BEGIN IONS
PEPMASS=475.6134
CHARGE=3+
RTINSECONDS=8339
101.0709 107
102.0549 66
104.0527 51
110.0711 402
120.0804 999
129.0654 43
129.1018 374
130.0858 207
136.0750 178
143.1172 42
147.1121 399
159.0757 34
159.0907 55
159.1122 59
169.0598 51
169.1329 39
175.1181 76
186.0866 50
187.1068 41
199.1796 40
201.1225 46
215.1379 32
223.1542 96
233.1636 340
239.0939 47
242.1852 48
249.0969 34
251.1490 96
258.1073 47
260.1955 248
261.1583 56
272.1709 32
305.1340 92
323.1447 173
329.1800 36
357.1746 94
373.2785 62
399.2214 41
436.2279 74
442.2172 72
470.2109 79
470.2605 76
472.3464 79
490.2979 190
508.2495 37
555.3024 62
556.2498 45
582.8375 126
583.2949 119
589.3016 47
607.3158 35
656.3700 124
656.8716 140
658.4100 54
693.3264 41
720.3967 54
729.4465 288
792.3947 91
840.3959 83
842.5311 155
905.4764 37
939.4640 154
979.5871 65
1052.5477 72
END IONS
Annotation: y1 +K 147.1121, y2 +L 260.1955, y3 +I 373.2785, y4 +V 472.3464, y6 +AD 658.4100, y7 +A 729.4465, y8 +I 842.5311, y9 +H 979.5871, y9^2+ 490.2979, y11^2+ +GQ 582.8375, y12^2+ +F 656.3700, b2 +LF 261.1583, b5 +GQH 583.2949, b10 1052.5477, y1-H2O 129.1018, y1-NH3 130.0858, y2-H2O 242.1852, a2 233.1636, a5 555.3024, int GQ 186.0866, int HI-CO 223.1542, int HI 251.1490, int AAD 258.1073, int GQH 323.1447, int AADV 357.1746, int ADVI 399.2214, int GQHI 436.2279, int FGQH 470.2109, Imm-Q 101.0709, Imm-H 110.0711, Imm-F 120.0804, y12^2+ M+1 656.8716
Proposed sequence: LFGQHIAADVILK
Confidence: 0.99
Modified residues: none; Formula: C67H109N17O17; Calculated mass: 1423.8187 Da; Matched intensity: 75%; Cleavages seen: 10 of 12; Protein: Torsin family 1 (A0A671WHY6); Residues: 47-59; Protein's organism: Sparus aurata; Order taken from the database: G3-Q4, A8-D9

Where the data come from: This one is from Sparus aurata. Sample details: material: skin mucus; treatment: hypoxia. Proteolysis: trypsin. Acquisition was done on Q Exactive.